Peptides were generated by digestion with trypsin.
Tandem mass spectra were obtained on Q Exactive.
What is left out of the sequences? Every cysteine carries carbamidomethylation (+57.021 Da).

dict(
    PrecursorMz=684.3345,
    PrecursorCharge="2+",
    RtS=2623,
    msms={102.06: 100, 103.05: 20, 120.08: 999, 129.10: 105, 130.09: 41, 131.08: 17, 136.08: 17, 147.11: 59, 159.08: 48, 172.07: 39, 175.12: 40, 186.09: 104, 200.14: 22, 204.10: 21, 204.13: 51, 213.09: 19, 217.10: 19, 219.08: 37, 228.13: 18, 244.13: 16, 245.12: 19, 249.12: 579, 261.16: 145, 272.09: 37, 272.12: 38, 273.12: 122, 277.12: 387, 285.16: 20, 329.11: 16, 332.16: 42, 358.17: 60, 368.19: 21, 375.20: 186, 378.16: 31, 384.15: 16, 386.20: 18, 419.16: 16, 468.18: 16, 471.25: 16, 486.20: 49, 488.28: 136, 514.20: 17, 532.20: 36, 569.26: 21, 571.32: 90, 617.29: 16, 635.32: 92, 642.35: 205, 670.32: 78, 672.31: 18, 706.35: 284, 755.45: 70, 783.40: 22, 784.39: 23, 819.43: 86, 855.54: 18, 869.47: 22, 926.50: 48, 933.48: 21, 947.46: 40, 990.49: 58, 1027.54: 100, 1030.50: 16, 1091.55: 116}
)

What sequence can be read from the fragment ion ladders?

Precursor at m/z 684.3345 and 2+, hence neutral mass 1366.654 Da.

From the C-terminus, the y series, with water plus one proton (19.018) as its origin:
y1 147.11: +128.09 = K
y2 204.13: +57.02 = G
y3 261.16: +57.03 = G
y4 375.20: +114.04 = N
y5 488.28: +113.08 = L/I
y6 635.32: +147.04 = M(+15.99)
y7 706.35: +71.03 = A
y8 819.43: +113.08 = L/I
y9 933.48: +114.05 = N
y10 990.49: +57.01 = G
y11 1091.55: +101.06 = T
Last y -> MH+ (whole peptide): 276.11 = a gap, perhaps E + F

Reading from the N-terminal end, the b series starts at a proton (1.007):
b2 277.12: +276.11 = a gap, perhaps E + F
b3 378.16: +101.04 = T

Combined: <276.11>TGNLAM(ox)LNGGK. These steps give only the mass of each gap. L is written for L/I.

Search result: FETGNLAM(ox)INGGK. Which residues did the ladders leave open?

The gap of 276.11 is FE, calculated 276.111.
Its calculated mass is 1366.655 Da, and the precursor gives 1366.654.

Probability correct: 99%
Peaks accounted for:
147.11  y1
204.13  y2
261.16  y3
375.20  y4
488.28  y5
635.32  y6
706.35  y7
819.43  y8
933.48  y9
990.49  y10
1091.55  y11
277.12  b2
378.16  b3
129.10  y1-H2O
130.09  y1-NH3
244.13  y3-NH3
358.17  y4-NH3
471.25  y5-NH3
571.32  y6-CH4SO
642.35  y7-CH4SO
1027.54  y11-CH4SO
532.20  b5-NH3
249.12  a2
131.08  TG-CO internal
159.08  TG internal
172.07  GN internal
200.14  NL-CO internal
219.08  AM(ox) internal
228.13  NL internal
273.12  TGN internal
285.16  GNL internal
332.16  LAM(ox) internal
386.20  TGNL internal
102.06  imm. E
120.08  imm. F